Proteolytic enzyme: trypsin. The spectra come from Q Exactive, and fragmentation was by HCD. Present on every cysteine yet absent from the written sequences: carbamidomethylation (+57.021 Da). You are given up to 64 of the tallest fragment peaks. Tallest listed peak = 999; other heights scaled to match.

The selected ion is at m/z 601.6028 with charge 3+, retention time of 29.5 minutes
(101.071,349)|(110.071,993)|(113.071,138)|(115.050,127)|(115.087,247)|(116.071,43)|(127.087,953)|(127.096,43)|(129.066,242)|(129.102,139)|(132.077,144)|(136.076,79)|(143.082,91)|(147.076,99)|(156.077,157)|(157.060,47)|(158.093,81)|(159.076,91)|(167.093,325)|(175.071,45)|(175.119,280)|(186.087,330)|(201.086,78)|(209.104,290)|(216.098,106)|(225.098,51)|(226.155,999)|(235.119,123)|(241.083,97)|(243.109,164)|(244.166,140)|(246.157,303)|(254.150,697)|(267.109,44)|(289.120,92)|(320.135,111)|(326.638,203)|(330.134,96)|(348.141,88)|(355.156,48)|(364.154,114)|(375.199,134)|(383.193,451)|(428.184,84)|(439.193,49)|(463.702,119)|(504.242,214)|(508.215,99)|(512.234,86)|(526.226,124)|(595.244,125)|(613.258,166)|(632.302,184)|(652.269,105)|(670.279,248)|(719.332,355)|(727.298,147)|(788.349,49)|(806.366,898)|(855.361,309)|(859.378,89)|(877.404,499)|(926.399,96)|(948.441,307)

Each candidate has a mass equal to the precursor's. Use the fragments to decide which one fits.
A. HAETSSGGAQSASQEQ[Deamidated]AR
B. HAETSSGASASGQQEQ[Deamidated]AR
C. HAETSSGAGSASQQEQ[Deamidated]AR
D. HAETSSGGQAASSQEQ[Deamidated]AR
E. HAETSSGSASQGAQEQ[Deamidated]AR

D; HAETSSGGQAASSQEQ[Deamidated]AR.

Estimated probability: 0.99
Annotated peaks: 110.071 [Imm-H], 806.366 [y7], 877.404 [y8], 719.332 [y6], 101.071 [Imm-Q], 186.087 [internal GQ], 855.361 [b9], 948.441 [y9], 246.157 [y2], 209.104 [b2], 175.119 [y1], 670.279 [b7], 115.087 [internal AA-CO], 504.242 [y4], 326.638 [b7-H2O(2+)], 632.302 [y5], 613.258 [b6], 243.109 [internal GGQ], 727.298 [b8], 375.199 [y3], 115.050 [internal GG], 595.244 [b6-H2O], 526.226 [b5], 463.702 [b10(2+)], 364.154 [b8(2+)], 320.135 [b3-H2O], 216.098 [internal SQ], 652.269 [b7-H2O], 508.215 [b5-H2O], 147.076 [internal SS-CO], 926.399 [b10], 143.082 [internal AA], 159.076 [internal AS], 428.184 [b9(2+)], 158.093 [y1-NH3], 201.086 [internal AE], 788.349 [y7-H2O], 439.193 [b4], 157.060 [internal SS-H2O], 175.071 [internal SS]